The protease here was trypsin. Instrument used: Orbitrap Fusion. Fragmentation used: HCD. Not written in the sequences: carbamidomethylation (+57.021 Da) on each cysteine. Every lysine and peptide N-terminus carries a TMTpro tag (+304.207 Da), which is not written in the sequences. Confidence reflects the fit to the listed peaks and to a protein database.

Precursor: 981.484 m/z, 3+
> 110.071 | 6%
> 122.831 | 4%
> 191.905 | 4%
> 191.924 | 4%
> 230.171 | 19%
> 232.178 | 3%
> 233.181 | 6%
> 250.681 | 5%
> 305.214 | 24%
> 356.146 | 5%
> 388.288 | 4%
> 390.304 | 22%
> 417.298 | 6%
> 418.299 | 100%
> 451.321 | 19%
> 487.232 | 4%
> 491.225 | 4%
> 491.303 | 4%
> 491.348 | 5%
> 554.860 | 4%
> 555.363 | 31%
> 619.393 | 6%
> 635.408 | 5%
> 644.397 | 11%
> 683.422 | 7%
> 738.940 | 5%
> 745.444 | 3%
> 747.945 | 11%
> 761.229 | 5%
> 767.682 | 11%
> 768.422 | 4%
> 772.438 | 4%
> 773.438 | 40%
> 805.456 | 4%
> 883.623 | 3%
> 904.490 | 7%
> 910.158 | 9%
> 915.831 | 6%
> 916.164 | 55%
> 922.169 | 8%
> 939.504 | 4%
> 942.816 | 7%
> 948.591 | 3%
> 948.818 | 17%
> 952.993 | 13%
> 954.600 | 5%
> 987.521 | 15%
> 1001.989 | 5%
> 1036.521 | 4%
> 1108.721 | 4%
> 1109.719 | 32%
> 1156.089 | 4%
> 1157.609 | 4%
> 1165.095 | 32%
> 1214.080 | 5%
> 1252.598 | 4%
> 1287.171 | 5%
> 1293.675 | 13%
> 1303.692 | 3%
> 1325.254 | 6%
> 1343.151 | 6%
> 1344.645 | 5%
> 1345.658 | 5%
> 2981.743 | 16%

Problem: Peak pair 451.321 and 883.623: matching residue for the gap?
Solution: The distance between the peaks is 432.302, which fits the residue mass of lysine (K) with a TMTpro tag, 432.302.

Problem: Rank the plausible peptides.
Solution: LPEEPS(+79.97)S(+79.97)EDEQQPEKK
How sure: near certain

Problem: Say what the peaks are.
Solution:
418.299 → b1
773.438 → b4
1109.719 → y4
555.363 → y4(2+)
305.214 → cleaved tag
390.304 → a1
451.321 → y1
948.818 → precursor-H3PO4(3+)
644.397 → b3
747.945 → y7(2+)
683.422 → y6(2+)
904.490 → y10-H3PO4(2+)
619.393 → y5(2+)
356.146 → internal PEE
738.940 → y7-H2O(2+)
1214.080 → y15-H3PO4(2+)
939.504 → b6-H3PO4
805.456 → y8(2+)
1036.521 → y12-H3PO4(2+)
745.444 → a4
883.623 → y2

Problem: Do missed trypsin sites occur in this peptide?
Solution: After K15; 1 in total.